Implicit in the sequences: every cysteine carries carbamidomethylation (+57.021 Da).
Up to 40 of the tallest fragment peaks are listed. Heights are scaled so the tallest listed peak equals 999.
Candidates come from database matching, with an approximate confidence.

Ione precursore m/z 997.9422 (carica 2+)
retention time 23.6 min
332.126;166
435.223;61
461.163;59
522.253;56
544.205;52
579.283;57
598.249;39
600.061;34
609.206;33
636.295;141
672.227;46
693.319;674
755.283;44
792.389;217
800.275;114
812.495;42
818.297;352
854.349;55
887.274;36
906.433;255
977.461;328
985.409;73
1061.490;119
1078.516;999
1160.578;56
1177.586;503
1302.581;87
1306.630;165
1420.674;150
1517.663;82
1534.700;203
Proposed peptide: [Formyl]-M[Oxidation]VGENNEVTANVGGGSSSNK
Confidence in the match: 0.85
PTMs: formylation on the N-terminus and oxidation on M1
Elemental formula: C77H127N25O35S
Calculated monoisotopic mass: 1993.8647 Da
Intensity explained: 91%
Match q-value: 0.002
From protein: Chaperone protein ClpC1, chloroplastic (CLPC1, Q9FI56)
Observed mass: 1993.870 Da
Order not fixed by the main ion series: M1-G3, S17-K20
What each peak is:
- 1078.516: y_12
- 693.319: y_8
- 1177.586: y_13
- 818.297: b_7
- 977.461: y_11
- 906.433: y_10
- 792.389: y_9
- 1534.700: y_16
- 332.126: b_3
- 1306.630: y_14
- 1420.674: y_15
- 636.295: y_7
- 1061.490: y_12-17
- 800.275: b_7-18
- 1302.581: b_12
- 1517.663: y_16-17
- 435.223: y_4
- 461.163: b_4
- 579.283: y_6
- 522.253: y_5
- 672.227: b_6-17

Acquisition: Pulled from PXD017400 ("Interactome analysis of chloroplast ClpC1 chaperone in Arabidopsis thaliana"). The biological material was derived from Arabidopsis thaliana. Experimental condition: material: rosette leaf, StrepTactin affinity eluate. The digestion used trypsin. MS used: Q Exactive.